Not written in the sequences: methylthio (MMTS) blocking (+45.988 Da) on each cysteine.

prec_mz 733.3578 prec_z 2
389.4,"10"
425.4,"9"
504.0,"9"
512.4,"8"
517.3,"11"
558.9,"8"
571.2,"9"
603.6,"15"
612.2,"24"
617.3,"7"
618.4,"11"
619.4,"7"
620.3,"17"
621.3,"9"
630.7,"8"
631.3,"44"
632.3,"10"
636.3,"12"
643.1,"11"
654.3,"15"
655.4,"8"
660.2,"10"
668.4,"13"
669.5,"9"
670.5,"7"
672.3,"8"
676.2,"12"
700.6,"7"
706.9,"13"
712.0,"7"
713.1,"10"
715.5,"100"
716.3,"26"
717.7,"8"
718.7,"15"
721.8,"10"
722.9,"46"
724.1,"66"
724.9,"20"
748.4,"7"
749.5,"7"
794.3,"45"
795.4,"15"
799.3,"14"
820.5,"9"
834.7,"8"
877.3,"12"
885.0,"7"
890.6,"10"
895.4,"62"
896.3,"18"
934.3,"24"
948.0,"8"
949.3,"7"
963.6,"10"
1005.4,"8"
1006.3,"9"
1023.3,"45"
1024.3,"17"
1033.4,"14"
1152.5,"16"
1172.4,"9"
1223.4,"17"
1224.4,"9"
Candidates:
* ELAEQTYNQIEK - 0.90
Molecular formula: C63H100N16O24
Precursor error: -5.9 ppm
Matched intensity: 46%
Bond coverage: 7 of 11
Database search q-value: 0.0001
Taxon: Bemisia tabaci
Neutral mass: 1464.701 Da
Order not fixed by the main ion series: E1-L2, Q9-K12
Peak identities: 517.3 y4, 631.3 y5, 794.3 y6, 895.4 y7, 1023.3 y8, 512.4 y8²⁺, 1152.5 y9, 1223.4 y10, 612.2 y10²⁺, 571.2 b5, 672.3 b6, 949.3 b8, 877.3 y7-H2O, 1005.4 y8-H2O, 654.3 b6-H2O, 1172.4 b10-H2O, 724.1 parent-H2O²⁺, 632.3 y5+i, 655.4 b6-H2O+i, 795.4 y6+i, 896.3 y7+i, 1024.3 y8+i, 1224.4 y10+i

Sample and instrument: The sample analysed here came from Bemisia tabaci. Recorded for this sample: material: whole adult insects; medium: cotton seedlings. The protease used was trypsin. MS used: LTQ Orbitrap Velos. Expect fragment mass errors of up to 0.5 m/z.